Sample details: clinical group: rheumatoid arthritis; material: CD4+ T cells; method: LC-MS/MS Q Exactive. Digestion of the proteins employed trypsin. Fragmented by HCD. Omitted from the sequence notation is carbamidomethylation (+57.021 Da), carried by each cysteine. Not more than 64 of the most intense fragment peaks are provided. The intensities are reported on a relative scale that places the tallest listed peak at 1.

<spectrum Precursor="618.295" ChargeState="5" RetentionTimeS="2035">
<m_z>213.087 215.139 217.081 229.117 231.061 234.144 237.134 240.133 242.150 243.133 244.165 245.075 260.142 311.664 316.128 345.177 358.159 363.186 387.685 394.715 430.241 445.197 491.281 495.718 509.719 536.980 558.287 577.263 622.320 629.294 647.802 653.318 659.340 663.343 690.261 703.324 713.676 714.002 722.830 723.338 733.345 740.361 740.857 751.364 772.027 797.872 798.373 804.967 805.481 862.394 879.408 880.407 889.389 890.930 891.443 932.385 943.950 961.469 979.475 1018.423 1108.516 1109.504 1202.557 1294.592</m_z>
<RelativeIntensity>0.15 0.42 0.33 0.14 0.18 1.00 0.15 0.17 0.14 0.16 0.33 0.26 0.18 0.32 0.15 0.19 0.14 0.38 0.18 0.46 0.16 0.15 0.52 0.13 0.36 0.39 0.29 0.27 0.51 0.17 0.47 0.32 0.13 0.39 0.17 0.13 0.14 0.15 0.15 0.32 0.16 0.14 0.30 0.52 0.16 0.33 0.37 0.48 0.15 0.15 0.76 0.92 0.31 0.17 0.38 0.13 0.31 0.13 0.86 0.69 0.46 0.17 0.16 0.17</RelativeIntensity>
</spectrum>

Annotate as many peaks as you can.
215.139 [internal-EI-28]; 217.081 [internal-DT]; 229.117 [internal-EV]; 231.061 [internal-DD]; 234.144 [y_2]; 243.133 [internal-EI]; 245.075 [internal-DE]; 260.142 [internal-MK]; 311.664 [y_5(2+)]; 316.128 [internal-WE]; 345.177 [y_3-18]; 358.159 [internal-DEI]; 363.186 [y_3]; 387.685 [b_7(2+)]; 445.197 [b_8(2+)]; 491.281 [y_4]; 509.719 [b_9(2+)]; 558.287 [b_5]; 622.320 [y_5]; 647.802 [y_10(2+)]; 659.340 [b_6]; 740.361 [y_12(2+)]; 751.364 [y_6]; 772.027 [y_19(3+)]; 797.872 [y_13(2+)]; 798.373 [y_13(2+) 13C]; 862.394 [y_7-18]; 879.408 [y_14(2+)]; 880.407 [y_7]; 889.389 [b_8]; 961.469 [y_8-18]; 979.475 [y_8]; 1018.423 [b_9]; 1108.516 [y_9]; 1202.557 [b_11]; 1294.592 [y_10]

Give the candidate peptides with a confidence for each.
AKKDDTDDEIAKYDGKWEVEEMKESK
Est. probability: 99%

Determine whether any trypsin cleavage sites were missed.
Missed sites: 5, after K2, K3, K12, K16 and K23.

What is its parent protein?
Calnexin (CANX, P27824), residues 88 to 113.